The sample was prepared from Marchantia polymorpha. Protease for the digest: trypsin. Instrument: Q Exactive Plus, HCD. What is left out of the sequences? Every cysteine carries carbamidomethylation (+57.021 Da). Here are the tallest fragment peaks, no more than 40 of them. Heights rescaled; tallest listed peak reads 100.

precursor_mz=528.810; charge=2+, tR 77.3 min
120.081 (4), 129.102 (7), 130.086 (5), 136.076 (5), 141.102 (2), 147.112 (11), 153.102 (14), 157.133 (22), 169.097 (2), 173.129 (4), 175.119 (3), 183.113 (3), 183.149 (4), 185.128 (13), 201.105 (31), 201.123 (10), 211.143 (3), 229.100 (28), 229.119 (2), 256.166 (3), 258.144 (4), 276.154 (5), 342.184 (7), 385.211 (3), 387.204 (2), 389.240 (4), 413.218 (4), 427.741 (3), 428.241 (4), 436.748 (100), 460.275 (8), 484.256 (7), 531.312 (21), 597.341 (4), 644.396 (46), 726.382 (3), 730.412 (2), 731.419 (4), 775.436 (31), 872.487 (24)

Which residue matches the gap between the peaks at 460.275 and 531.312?
Subtraction gives 71.037, which matches the residue mass of alanine (A) (71.037).

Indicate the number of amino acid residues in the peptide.
The peptide has 10 residues.

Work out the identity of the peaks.
147.112 y1+ +K; 276.154 y2+ +E; 389.240 y3+ +L; 460.275 y4+ +A; 531.312 y5+ +A; 644.396 y6+ +I; 775.436 y7+ +M; 872.487 y8+ +P; 436.748 y8++; 185.128 b2+ +LA; 413.218 b4+ +PM; 597.341 b6+ +IA; 129.102 y1-H2O+; 130.086 y1-NH3+; 258.144 y2-H2O+; 427.741 y8-H2O++; 157.133 a2+; 141.102 int. AP-CO; 169.097 int. AP; 201.105 int. PM-CO; 229.100 int. PM; 256.166 int. IAA; 342.184 int. PMI; 387.204 int. MIAA; 484.256 int. PMIAA

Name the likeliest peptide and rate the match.
LAPMIAALEK [0.99]

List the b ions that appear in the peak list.
b2, b4 and b6.

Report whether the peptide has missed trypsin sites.
No.

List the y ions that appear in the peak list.
y1, y2, y3, y4, y5, y6, y7 and y8.

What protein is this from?
Uncharacterized protein (MARPO_0108s0018, A0A2R6WCU2), residues 279 to 288.